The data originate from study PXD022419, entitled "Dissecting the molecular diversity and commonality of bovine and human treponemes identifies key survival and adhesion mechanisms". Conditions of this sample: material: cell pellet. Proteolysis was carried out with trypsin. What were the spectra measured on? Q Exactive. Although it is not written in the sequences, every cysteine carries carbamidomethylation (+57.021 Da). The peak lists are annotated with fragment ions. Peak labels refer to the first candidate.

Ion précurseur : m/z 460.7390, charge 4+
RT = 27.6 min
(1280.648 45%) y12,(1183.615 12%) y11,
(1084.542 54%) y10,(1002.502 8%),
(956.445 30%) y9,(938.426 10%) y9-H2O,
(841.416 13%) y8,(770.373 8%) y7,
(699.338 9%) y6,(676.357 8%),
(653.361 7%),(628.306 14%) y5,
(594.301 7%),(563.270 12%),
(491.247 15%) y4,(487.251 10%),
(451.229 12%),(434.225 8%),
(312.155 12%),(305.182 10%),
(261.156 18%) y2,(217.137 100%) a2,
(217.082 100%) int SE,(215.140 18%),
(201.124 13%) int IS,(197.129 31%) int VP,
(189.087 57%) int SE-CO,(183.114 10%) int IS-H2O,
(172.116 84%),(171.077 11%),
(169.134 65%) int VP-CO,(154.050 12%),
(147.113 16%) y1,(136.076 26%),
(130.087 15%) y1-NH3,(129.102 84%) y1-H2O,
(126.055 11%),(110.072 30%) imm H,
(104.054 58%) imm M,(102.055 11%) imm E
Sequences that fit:
1) MISEVPVKDAAAHTENK [very high, 99%]
Molecular formula: C78H130N22O27S
Calculated mass: 1838.9196 Da
Error: +3.9 ppm
Intensity explained: 76%
Cleavages seen: 11 of 16
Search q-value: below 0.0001
Probably mixed in: ELLEETGK, 2+, precursor 459.74. Ions: 305.182 y3, 434.225 y4, 563.270 y5, 676.357 y6